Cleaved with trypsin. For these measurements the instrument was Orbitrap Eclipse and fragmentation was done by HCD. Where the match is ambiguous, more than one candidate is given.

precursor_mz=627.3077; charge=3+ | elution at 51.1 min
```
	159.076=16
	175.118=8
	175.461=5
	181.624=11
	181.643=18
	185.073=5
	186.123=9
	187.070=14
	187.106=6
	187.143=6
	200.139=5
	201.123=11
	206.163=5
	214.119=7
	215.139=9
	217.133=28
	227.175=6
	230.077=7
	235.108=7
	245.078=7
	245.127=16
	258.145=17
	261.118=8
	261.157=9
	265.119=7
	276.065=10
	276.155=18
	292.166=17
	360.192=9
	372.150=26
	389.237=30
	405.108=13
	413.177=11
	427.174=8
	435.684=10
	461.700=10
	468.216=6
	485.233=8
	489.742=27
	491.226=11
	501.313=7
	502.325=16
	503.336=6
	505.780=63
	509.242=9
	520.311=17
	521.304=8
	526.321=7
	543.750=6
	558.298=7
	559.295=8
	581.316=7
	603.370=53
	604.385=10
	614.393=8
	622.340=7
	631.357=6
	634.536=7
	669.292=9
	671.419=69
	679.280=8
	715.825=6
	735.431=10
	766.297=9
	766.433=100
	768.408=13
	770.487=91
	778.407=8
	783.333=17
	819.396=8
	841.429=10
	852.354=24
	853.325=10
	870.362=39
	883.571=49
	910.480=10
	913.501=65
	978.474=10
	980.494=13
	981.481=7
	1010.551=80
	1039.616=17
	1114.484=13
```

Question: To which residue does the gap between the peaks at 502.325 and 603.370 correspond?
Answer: Gap 101.045: threonine (T), residue mass 101.048.

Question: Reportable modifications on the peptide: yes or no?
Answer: Negative.

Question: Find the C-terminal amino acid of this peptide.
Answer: It is lysine (K).

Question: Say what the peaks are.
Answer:
  187.14 int. TI-28
  215.14 int. TI
  217.13 int. PF-28
  227.18 int. II
  230.08 int. DN
  245.13 int. PF
  258.15 y2-18
  265.12 int. YT
  276.16 y2
  292.17 b2
  389.24 y3
  427.17 b7-17^2
  435.68 b7^2
  502.33 y4
  505.78 y8^2
  509.24 int. PFYT
  603.37 y5
  669.29 b5
  766.30 b6-17
  766.43 y6
  783.33 b6
  852.35 b7-18
  870.36 b7
  913.50 y7
  1010.55 y8
  1114.48 b9

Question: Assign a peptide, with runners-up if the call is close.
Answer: YKFDDNSPFYTIIEK (99%)

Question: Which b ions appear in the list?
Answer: b2, b5, b6, b7 and b9.